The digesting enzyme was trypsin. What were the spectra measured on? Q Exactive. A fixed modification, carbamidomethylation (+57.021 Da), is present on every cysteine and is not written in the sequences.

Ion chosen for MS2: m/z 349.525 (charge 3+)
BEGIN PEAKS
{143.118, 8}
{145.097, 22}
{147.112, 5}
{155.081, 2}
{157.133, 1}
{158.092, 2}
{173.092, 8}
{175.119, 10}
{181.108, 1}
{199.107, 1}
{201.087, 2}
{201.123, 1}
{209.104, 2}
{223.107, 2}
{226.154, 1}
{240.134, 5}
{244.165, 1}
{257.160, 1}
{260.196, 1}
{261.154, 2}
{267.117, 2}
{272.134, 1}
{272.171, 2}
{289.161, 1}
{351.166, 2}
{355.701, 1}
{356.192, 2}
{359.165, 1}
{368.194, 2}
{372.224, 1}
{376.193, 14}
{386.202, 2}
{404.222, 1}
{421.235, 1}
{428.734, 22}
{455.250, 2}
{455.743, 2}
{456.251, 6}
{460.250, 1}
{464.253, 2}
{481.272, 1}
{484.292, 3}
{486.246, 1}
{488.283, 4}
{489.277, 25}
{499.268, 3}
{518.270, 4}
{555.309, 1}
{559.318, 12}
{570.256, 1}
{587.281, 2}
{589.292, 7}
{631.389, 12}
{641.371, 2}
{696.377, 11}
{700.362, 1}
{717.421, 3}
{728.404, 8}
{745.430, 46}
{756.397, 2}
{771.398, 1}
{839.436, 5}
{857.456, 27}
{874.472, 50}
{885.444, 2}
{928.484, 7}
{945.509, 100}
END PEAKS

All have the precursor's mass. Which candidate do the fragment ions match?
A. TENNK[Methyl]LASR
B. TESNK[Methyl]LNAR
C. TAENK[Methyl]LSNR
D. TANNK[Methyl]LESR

C fits best.

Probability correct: 90%
Marked peaks:
* 175.119 = y1+
* 289.161 = y2+
* 376.193 = y3+
* 489.277 = y4+
* 631.389 = y5+
* 745.430 = y6+
* 874.472 = y7+
* 945.509 = y8+
* 173.092 = b2+
* 158.092 = y1-NH3+
* 272.134 = y2-NH3+
* 359.165 = y3-NH3+
* 728.404 = y6-NH3+
* 428.734 = y7-H2O++
* 928.484 = y8-NH3+
* 464.253 = y8-H2O++
* 155.081 = b2-H2O+
* 145.097 = a2+
* 201.087 = internal AE
* 201.123 = internal LS
* 257.160 = internal NK[Methyl]
* 368.194 = internal ENK[Methyl]-H2O
* 386.202 = internal ENK[Methyl]